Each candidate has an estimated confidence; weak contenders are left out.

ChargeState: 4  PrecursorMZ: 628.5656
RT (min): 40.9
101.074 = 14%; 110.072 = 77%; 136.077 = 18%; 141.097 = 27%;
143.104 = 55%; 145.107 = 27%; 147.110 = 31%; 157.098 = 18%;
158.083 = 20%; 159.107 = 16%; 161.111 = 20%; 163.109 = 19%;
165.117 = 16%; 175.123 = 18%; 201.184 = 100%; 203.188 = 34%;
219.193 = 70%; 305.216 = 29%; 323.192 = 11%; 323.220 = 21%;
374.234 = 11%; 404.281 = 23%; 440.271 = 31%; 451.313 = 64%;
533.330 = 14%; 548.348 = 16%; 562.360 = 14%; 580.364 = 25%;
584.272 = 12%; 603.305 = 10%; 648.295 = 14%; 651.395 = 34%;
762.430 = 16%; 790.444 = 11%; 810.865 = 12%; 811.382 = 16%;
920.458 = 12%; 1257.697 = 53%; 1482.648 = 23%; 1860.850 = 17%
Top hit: [+304.2054]-VEEEEERC[+45.9877]QHLQAEK[+304.2054] 99%
Mods: an iTRAQ 8-plex tag on the N-terminus, methylthio (MMTS) blocking on C8 and an iTRAQ 8-plex tag on K15
Chemical formula: C90[13C]14H171N29[15N]2O36S2
Error: -0.9 ppm
Cleavages seen: 8 of 14
From protein: Myosin-9 (MYH9, P35579)
Organism: Homo sapiens
Neutral mass: 2510.233 Da
Order not fixed by the main ion series: E6-R7, C8-Q9, H10-Q12
Labelled peaks: 110.072 (immonium H), 404.281 (b1), 451.313 (y1), 533.330 (b2), 562.360 (y2-H2O), 580.364 (y2), 603.305 (b7 2+), 651.395 (y3), 762.430 (y4-NH3), 920.458 (b5), 1482.648 (b9), 1860.850 (b12)

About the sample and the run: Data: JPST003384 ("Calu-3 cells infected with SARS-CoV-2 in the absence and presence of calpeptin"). The sample material stems from Homo sapiens. Experimental condition: strain: Calu-3; material: cells. Protein cleavage by trypsin. What were the spectra measured on? TripleTOF 5600.